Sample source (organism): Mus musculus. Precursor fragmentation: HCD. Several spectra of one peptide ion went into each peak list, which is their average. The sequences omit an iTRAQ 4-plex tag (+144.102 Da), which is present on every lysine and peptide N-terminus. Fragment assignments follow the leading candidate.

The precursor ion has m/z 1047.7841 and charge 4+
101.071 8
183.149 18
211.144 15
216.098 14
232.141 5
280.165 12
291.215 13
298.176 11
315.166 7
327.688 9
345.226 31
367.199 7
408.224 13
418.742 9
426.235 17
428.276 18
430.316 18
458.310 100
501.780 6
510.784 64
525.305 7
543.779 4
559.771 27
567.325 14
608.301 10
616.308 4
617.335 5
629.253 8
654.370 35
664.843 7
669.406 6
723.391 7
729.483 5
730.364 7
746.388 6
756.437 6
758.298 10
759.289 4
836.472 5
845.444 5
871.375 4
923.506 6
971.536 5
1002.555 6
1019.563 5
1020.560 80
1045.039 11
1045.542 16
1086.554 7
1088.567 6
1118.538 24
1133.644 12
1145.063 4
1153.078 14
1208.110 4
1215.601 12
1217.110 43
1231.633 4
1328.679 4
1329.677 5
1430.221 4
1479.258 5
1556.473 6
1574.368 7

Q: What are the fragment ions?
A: y1 = 291.22 | y2 = 428.28 | y4 = 654.37 | y4 2+ = 327.69 | y8 = 1118.54 | y8 2+ = 559.77 | y9 = 1231.63 | y9 2+ = 616.31 | b1 = 232.14 | b2 = 345.23 | b3 = 458.31 | b5 = 669.41 | b6 = 756.44 | b8 = 971.54 | b9 = 1086.55 | b10 = 1215.60 | b11 = 1328.68 | b16 2+ = 1045.04 | b17 2+ = 1088.57 | b18 2+ = 1153.08 | b19 2+ = 1217.11 | b24 2+ = 1479.26 | y5-H3PO4 = 723.39 | y6-H3PO4 = 836.47 | y6-H3PO4 2+ = 418.74 | y7-H3PO4 = 923.51 | y8-H3PO4 = 1020.56 | y8-H3PO4 2+ = 510.78 | y9-H3PO4 = 1133.64 | y9-H3PO4 2+ = 567.33 | b19-H2O 2+ = 1208.11 | a3 = 430.32 | internal LP-CO = 183.15 | internal LP = 211.14 | internal SQ = 216.10 | internal PLS-H2O = 280.17 | internal PLS = 298.18 | internal SQV = 315.17 | internal QPLS = 426.24 | internal PLSQV = 525.31 | internal KSEQ = 617.34 | internal PNSSQD = 629.25 | Imm-Q = 101.07 | b16 2+ isotope = 1045.54 | b11 isotope = 1329.68

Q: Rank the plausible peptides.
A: SLLPNSSQDELMEVEKSEQPLSQVLPSLS[+79.9663]PEHK
Probability correct: 99%
Other candidates: none close

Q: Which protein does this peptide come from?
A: Serine/arginine repetitive matrix protein 2 (Srrm2, Q8BTI8), residues 1188 to 1220.

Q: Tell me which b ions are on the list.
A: b1, b2, b3, b5, b6, b8, b9, b10, b11, b16, b17, b18, b19 and b24.

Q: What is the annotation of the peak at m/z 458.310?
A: The peak at m/z 458.310 is b3: the first 3 residues (SLL), charge 1+.

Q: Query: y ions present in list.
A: y1, y2, y4, y8 and y9.